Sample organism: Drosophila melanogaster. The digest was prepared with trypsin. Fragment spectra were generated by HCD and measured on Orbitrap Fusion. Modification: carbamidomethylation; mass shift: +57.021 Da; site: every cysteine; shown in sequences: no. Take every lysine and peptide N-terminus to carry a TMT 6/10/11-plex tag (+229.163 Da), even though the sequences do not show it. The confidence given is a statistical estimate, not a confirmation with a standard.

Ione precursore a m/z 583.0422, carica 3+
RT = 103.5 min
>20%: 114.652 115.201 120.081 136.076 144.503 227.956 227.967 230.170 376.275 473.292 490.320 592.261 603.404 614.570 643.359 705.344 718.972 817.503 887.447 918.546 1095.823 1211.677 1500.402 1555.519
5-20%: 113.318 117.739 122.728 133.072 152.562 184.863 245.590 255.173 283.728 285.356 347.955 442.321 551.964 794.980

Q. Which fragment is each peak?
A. 376.275 = y1 +K; 490.320 = y2 +N; 603.404 = y3 +L; 442.321 = b2 +IV; 817.503 = b5 +LFD; 918.546 = b6 +T; 473.292 = y2-NH3; 120.081 = imm(F); 230.170 = whole tag

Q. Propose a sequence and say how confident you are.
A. IVLFDTLLLNK (90%); IVIFDTLLLNK (5%)

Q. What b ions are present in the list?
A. b2, b5 and b6.

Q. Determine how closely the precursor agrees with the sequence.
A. Computed m/z 583.0426, giving -0.8 ppm error.

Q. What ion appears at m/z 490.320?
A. The peak at m/z 490.320 is y2: the last 2 residues (NK), charge 1+.

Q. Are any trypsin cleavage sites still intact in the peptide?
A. The peptide contains none.